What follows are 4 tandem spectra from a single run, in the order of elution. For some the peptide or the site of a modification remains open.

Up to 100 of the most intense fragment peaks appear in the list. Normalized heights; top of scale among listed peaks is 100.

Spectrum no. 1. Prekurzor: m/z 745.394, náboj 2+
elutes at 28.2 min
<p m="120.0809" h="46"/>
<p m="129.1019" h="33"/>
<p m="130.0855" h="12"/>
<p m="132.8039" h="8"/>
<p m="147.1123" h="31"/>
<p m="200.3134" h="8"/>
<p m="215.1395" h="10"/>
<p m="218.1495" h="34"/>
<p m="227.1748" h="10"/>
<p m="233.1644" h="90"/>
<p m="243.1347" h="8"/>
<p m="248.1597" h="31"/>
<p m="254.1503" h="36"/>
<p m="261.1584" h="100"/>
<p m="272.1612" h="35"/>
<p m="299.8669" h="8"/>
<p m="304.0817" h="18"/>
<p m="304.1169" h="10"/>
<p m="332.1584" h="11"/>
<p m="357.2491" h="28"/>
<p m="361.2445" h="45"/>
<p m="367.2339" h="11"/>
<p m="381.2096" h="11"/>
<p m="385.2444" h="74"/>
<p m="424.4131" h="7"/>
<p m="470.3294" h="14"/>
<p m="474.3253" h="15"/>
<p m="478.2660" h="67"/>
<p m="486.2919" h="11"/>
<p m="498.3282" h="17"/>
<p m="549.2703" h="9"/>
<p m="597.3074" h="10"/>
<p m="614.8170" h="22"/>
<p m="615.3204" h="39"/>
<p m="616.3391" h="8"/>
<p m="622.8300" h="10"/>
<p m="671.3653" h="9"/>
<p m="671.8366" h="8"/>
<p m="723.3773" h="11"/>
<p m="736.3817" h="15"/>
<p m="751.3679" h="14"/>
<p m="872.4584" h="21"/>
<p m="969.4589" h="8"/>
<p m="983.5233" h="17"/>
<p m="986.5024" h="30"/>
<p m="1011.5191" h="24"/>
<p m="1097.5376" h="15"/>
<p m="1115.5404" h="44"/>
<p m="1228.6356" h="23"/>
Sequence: FLIENKEHPYAK via the M+1 peak
Chance of being right: 0.99
Also possible: none
Bond coverage: 10 of 11 | Order not fixed by the main ion series: K6-E7
Peaks accounted for: y1 at 147.1123 | y2 at 218.1495 | y3 at 381.2096 | y4 at 478.2660 | y5 at 615.3204 | y7 at 872.4584 | y8 at 986.5024 | y9 at 1115.5404 | y10 at 1228.6356 | y10^2 at 614.8170 | y11^2 at 671.3653 | b2 at 261.1584 | b8 at 1011.5191 | b11^2 at 671.8366 | y1-H2O at 129.1019 | y1-NH3 at 130.0855 | y9-H2O at 1097.5376 | y9-H2O^2 at 549.2703 | a2 at 233.1644 | a8 at 983.5233 | p-NH3^2 at 736.3817 | internal IE-CO at 215.1395 | internal LI at 227.1748 | internal IE at 243.1347 | internal PYA at 332.1584 | immonium F at 120.0809

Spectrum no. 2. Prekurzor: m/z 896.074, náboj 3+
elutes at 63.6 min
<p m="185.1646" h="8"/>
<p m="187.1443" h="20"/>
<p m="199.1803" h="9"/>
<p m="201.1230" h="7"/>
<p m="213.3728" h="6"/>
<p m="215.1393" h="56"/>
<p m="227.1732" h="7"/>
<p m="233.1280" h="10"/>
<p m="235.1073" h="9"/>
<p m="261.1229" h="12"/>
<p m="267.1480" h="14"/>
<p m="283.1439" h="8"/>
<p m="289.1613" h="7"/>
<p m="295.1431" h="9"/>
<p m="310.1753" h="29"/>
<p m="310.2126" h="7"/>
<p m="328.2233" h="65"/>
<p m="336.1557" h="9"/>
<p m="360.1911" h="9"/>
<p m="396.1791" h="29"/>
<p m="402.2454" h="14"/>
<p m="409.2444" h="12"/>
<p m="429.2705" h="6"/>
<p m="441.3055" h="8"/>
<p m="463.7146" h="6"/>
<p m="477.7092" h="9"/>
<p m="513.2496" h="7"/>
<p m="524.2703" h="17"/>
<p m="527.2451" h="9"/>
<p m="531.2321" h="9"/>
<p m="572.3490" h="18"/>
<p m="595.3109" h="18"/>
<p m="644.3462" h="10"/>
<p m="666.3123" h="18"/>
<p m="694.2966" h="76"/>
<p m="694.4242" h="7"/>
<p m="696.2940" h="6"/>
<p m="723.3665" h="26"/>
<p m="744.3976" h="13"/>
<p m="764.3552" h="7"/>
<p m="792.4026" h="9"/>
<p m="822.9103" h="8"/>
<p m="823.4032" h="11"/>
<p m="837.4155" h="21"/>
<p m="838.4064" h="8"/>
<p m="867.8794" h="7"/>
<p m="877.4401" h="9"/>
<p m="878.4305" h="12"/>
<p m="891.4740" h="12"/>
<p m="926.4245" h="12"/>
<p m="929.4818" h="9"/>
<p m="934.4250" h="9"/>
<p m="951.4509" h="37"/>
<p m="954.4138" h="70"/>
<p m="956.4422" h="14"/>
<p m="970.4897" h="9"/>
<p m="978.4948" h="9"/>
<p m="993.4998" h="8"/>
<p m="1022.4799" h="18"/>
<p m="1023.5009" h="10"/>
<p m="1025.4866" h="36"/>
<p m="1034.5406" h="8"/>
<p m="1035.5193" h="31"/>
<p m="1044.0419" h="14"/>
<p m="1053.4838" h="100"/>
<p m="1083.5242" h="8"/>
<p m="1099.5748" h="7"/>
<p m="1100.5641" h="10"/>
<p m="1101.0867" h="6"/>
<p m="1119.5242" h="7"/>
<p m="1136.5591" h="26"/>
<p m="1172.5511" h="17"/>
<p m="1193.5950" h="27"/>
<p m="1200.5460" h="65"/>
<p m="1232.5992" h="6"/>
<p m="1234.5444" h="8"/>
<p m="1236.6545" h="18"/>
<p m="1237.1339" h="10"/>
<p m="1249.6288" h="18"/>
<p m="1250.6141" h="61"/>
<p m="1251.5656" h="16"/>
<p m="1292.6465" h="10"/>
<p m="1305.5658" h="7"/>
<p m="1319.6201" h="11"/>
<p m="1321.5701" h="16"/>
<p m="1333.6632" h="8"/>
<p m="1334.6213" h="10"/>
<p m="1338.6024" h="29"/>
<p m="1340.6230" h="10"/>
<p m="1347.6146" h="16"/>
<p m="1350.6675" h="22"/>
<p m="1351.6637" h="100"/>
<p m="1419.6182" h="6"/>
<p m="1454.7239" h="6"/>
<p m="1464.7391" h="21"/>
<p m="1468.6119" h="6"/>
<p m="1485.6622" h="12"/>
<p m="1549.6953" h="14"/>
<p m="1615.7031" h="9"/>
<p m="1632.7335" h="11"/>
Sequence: RGEMGYPYVFFSDNANNGAADVYK via the M+1 peak
Chance of being right: 0.99
Also possible: none
Bond coverage: 17 of 23 | Order not fixed by the main ion series: R1-G5, G18-A19, Y23-K24
Peaks accounted for: y2 at 310.1753 | y3 at 409.2444 | y4 at 524.2703 | y5 at 595.3109 | y7 at 723.3665 | y8 at 837.4155 | y9 at 951.4509 | y10 at 1022.4799 | y12 at 1251.5656 | y13 at 1338.6024 | y14 at 1485.6622 | y15 at 1632.7335 | b5 at 531.2321 | b6 at 694.2966 | b7^2 at 396.1791 | b8 at 954.4138 | b8^2 at 477.7092 | b9 at 1053.4838 | b9^2 at 527.2451 | b10 at 1200.5460 | b11 at 1347.6146 | b13 at 1549.6953 | b15^2 at 867.8794 | y9-NH3 at 934.4250 | y12-NH3 at 1234.5444 | y13-NH3 at 1321.5701 | y14-NH3 at 1468.6119 | y15-NH3 at 1615.7031 | a8 at 926.4245 | a9 at 1025.4866 | a10 at 1172.5511 | a11 at 1319.6201 | internal YP-CO at 233.1280 | internal FS at 235.1073 | internal YP at 261.1229 | internal FF-CO at 267.1480 | internal FF at 295.1431 | internal PYV at 360.1911

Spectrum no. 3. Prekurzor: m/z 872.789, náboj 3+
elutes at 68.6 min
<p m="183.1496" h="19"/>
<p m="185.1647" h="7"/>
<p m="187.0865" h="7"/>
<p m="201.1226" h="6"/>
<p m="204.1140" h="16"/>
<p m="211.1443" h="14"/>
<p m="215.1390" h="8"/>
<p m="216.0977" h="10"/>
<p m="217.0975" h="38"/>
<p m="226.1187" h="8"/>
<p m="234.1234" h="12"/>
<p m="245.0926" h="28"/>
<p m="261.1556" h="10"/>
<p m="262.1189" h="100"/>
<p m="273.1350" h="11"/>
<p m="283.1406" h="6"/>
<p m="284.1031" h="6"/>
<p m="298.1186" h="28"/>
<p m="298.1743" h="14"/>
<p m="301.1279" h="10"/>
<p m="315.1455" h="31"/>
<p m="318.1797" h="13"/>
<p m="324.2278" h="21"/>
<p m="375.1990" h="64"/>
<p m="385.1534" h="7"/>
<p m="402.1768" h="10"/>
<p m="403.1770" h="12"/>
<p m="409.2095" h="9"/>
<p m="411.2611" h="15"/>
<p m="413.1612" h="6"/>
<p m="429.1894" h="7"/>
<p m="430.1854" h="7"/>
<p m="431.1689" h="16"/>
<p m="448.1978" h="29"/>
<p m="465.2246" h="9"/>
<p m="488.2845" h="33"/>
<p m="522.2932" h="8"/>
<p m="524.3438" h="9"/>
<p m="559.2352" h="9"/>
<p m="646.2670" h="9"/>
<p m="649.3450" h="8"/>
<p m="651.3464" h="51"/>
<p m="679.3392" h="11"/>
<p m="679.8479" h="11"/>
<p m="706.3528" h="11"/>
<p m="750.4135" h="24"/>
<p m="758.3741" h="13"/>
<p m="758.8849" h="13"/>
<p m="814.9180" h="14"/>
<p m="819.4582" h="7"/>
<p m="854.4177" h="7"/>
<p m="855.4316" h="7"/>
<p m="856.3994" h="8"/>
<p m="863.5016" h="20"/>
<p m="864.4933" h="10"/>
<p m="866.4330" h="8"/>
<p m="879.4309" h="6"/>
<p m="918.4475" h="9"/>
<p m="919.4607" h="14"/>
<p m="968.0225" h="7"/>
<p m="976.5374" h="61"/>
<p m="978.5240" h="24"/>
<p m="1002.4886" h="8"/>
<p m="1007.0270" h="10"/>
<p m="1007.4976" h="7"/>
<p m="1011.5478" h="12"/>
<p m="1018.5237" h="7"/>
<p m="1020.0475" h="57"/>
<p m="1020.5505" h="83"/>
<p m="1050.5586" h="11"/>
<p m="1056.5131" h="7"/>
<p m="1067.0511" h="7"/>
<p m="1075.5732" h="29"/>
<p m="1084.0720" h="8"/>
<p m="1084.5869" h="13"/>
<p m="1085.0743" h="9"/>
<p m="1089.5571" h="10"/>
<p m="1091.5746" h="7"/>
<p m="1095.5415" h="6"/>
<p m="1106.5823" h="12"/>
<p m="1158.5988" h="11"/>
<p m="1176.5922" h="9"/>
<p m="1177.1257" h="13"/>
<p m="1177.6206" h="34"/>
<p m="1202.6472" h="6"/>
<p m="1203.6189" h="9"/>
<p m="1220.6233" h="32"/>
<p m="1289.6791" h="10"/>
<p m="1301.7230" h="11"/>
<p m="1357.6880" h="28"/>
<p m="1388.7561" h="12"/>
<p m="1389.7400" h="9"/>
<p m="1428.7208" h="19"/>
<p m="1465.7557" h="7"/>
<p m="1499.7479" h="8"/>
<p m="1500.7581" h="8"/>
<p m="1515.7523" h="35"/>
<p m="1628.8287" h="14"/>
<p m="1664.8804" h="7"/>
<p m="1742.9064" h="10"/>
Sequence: FNWQSPILLSAHNQDIVYLGGNK via the M+2 peak
Chance of being right: 0.98
Also possible: none
Bond coverage: 18 of 22 | Order not fixed by the main ion series: F1-N2, P6-L8, N22-K23
Peaks accounted for: y2 at 261.1556 | y3 at 318.1797 | y4 at 375.1990 | y5 at 488.2845 | y6 at 651.3464 | y7 at 750.4135 | y8 at 863.5016 | y9 at 978.5240 | y10 at 1106.5823 | y11 at 1220.6233 | y12 at 1357.6880 | y12^2 at 679.3392 | y13 at 1428.7208 | y14 at 1515.7523 | y14^2 at 758.3741 | y15 at 1628.8287 | y15^2 at 814.9180 | y18^2 at 976.5374 | y19^2 at 1020.0475 | y20^2 at 1084.0720 | y21^2 at 1177.1257 | b2 at 262.1189 | b3 at 448.1978 | y10-NH3 at 1089.5571 | y13-NH3^2 at 706.3528 | y18-NH3^2 at 968.0225 | y19-NH3^2 at 1011.5478 | y20-NH3^2 at 1075.5732 | b2-NH3 at 245.0926 | b3-H2O at 430.1854 | b3-NH3 at 431.1689 | b4-NH3 at 559.2352 | b5-NH3 at 646.2670 | b7-NH3 at 856.3994 | a2 at 234.1234 | p-NH3^3 at 866.4330 | internal PI-CO at 183.1496 | internal LS at 201.1226 | internal PI at 211.1443 | internal QS at 216.0977 | internal NW-CO at 273.1350 | internal SPI at 298.1743 | internal NW at 301.1279 | internal WQ at 315.1455 | internal PIL at 324.2278 | internal WQS at 402.1768 | internal SPIL at 411.2611 | internal NWQ at 429.1894 | internal PILLS at 524.3438 | y19^2+i at 1020.5505 | y21^2+i at 1177.6206

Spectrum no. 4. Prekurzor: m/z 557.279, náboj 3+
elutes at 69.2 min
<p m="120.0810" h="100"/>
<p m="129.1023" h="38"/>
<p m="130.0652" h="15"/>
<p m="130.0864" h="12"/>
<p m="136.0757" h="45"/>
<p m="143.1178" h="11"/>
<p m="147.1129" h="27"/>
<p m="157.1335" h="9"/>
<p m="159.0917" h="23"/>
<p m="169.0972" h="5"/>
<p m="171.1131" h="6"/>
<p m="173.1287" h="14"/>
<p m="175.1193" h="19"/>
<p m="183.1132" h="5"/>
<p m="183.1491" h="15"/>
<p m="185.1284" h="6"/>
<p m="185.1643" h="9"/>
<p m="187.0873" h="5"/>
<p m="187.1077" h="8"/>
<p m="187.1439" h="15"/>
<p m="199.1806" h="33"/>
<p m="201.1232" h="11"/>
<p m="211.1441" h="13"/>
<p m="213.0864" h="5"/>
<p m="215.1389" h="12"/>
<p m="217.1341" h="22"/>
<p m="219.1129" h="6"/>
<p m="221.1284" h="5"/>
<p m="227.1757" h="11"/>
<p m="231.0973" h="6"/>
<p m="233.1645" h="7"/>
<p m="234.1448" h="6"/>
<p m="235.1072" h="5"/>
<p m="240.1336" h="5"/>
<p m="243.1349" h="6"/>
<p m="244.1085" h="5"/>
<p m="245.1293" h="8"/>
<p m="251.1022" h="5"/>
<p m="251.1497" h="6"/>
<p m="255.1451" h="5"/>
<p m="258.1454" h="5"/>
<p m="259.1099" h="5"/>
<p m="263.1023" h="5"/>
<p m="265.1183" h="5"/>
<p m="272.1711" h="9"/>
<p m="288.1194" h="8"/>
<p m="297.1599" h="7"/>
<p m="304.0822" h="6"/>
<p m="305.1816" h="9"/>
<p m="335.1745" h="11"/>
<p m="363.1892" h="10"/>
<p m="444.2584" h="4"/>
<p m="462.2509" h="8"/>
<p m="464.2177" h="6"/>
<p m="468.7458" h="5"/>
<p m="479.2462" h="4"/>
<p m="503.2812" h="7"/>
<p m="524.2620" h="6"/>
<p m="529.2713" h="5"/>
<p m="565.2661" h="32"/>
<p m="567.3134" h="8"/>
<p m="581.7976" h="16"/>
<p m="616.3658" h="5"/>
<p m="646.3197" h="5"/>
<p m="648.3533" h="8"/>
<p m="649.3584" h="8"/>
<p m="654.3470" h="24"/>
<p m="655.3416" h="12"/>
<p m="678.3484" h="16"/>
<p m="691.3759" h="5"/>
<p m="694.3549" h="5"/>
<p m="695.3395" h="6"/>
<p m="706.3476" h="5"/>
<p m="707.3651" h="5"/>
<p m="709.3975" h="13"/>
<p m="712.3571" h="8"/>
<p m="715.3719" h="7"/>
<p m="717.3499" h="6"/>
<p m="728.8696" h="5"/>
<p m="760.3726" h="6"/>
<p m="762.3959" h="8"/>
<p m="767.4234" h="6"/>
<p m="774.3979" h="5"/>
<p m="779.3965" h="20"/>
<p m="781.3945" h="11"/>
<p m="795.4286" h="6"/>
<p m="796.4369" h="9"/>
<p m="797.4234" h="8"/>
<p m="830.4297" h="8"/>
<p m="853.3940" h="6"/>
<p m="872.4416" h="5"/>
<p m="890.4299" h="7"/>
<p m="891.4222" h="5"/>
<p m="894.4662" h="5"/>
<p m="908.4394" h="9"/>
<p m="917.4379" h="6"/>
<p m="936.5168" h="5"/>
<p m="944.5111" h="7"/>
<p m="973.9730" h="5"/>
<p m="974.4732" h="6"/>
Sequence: LIQ(deam)YGWETITEGMK
Chance of being right: 0.80
Also possible: LIQYGWETITEGMK via the M+1 peak - 0.10
Either deamidation, or the instrument picked a heavier isotope.
Peaks accounted for for the leading candidate: y1 at 147.1129 | y3 at 335.1745 | y4 at 464.2177 | y5 at 565.2661 | y6 at 678.3484 | y7 at 779.3965 | y8 at 908.4394 | b2 at 227.1757 | b7 at 891.4222 | y1-H2O at 129.1023 | y1-NH3 at 130.0864 | y8-H2O at 890.4299 | a2 at 199.1806 | internal TEG at 288.1194 | immonium Y at 136.0757 | immonium W at 159.0917

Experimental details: The sample was sourced from Maribacter sp. MAR_2009_72. Cells pelleted, bead-beating lysis, short SDS-PAGE run, in-gel trypsin digestion, C18 desalting; EASY-nLC 1200 with self-packed C18 column, 85 min gradient, Q Exactive HF data-dependent top 15 acquisition, label-free quantification. Conditions of this sample: strain: MAR_2009_72 (DSM 29384); material: cells; medium: HaHa_100V with 0.3 g/L casamino acids; treatment: galactose; dose: 2 g/L; time: harvest at OD600 0.25. The digesting enzyme was trypsin. Mass spectrometer Q Exactive HF, fragmentation HCD.